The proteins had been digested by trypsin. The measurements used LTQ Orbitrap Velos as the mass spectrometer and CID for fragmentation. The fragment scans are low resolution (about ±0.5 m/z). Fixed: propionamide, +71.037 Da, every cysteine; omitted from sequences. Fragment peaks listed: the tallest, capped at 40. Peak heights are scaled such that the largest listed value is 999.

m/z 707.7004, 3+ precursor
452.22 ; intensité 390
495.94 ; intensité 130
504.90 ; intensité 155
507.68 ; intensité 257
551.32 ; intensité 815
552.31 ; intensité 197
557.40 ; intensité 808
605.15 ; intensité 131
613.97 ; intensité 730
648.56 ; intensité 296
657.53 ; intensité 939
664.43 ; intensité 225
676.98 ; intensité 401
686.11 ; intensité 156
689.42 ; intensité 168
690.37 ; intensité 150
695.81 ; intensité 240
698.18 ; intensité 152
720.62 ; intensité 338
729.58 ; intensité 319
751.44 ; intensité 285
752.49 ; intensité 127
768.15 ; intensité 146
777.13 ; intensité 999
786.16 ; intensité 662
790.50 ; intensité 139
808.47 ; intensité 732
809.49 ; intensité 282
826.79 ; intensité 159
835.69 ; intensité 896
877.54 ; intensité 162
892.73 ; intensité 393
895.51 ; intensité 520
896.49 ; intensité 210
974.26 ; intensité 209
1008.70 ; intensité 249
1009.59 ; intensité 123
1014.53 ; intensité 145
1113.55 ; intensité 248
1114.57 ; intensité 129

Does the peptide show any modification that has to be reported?
Nope.

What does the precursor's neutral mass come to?
That works out to 2120.079 Da: (m/z − 1.00728) × 3.

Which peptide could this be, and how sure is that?
TAQREEADLVLSGSLVNYR (confidence 0.99)

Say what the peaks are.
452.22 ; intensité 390 y3
495.94 ; intensité 130 y9-H2O++
504.90 ; intensité 155 y9++
507.68 ; intensité 257 b9++
551.32 ; intensité 815 y4
552.31 ; intensité 197 y4 13C
557.40 ; intensité 808 b10++
605.15 ; intensité 131 n/a
613.97 ; intensité 730 b11++
648.56 ; intensité 296 b12-H2O++
657.53 ; intensité 939 b12++
664.43 ; intensité 225 y5
676.98 ; intensité 401 b13-H2O++
686.11 ; intensité 156 b13++
689.42 ; intensité 168 n/a
690.37 ; intensité 150 n/a
695.81 ; intensité 240 n/a
698.18 ; intensité 152 n/a
720.62 ; intensité 338 b14-H2O++
729.58 ; intensité 319 b14++
751.44 ; intensité 285 y6
752.49 ; intensité 127 y6 13C
768.15 ; intensité 146 n/a
777.13 ; intensité 999 b15-H2O++
786.16 ; intensité 662 b15++
790.50 ; intensité 139 y7-H2O
808.47 ; intensité 732 y7
809.49 ; intensité 282 y7 13C
826.79 ; intensité 159 n/a
835.69 ; intensité 896 b16++
877.54 ; intensité 162 y8-H2O
892.73 ; intensité 393 b17++
895.51 ; intensité 520 y8
896.49 ; intensité 210 y8 13C
974.26 ; intensité 209 b18++
1008.70 ; intensité 249 y9
1009.59 ; intensité 123 y9 13C
1014.53 ; intensité 145 b9
1113.55 ; intensité 248 b10
1114.57 ; intensité 129 b10 13C